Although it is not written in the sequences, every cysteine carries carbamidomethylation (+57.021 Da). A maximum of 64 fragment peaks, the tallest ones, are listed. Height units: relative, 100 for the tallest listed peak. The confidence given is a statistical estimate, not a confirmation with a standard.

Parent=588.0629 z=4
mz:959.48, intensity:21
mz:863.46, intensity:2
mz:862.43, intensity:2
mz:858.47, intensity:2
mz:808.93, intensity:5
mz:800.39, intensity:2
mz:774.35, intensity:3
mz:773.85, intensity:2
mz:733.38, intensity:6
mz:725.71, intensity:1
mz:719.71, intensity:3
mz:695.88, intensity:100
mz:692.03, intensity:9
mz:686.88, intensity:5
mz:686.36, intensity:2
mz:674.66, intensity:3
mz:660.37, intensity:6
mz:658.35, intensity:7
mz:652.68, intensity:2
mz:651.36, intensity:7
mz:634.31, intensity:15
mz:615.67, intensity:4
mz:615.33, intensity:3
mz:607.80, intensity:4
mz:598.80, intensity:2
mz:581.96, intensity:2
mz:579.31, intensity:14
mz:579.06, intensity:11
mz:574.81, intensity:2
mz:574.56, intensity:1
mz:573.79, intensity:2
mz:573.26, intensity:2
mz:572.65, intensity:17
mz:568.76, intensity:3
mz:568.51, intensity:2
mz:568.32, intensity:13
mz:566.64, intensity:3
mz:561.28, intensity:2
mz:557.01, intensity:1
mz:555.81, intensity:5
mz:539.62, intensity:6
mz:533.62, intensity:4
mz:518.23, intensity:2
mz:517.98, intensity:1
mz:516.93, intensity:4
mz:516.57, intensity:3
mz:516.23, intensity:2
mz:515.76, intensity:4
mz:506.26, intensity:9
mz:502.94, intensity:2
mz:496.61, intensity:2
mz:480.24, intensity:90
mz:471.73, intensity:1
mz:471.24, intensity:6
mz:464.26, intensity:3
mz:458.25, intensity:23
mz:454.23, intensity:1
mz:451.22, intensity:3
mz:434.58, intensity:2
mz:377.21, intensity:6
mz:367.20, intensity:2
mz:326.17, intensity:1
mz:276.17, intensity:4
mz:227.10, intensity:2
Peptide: RSRPPM(ox)PVVVPSAPEVQETTR (confidence 85%)
Modifications: oxidation on M6 | Mass error: -1.9 ppm | Explained intensity: 77% | Backbone bonds with an ion: 10 of 20 | Neutral mass: 2348.222 Da | Peptide ends: one end was not made by the enzyme
Fragment annotation: 276.17: y2, 377.21: y3, 506.26: y4, 634.31: y5, 733.38: y6, 367.20: y6++, 862.43: y7, 959.48: y8, 480.24: y8++, 515.76: y9++, 607.80: y11++, 568.32: b10++, 660.37: b12++, 695.88: b13++, 464.26: b13+++, 496.61: b14+++, 808.93: b15++, 539.62: b15+++, 858.47: b16++, 572.65: b16+++, 615.33: b17+++, 658.35: b18+++, 692.03: b19+++, 725.71: b20+++, 471.24: y8-H2O++, 471.73: y8-NH3++, 598.80: y11-H2O++, 651.36: b12-H2O++, 686.88: b13-H2O++, 227.10: int(PE), 326.17: int(PEV), 454.23: int(PEVQ), 615.67: b17+++ isotope

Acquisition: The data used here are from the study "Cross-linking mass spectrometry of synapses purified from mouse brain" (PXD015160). Species sampled: Mus musculus. Sample details: material: hippocampal synaptosomes; treatment: DSSO cross-linking. enzyme=trypsin. MS/MS on LTQ Orbitrap, fragmentation by CID.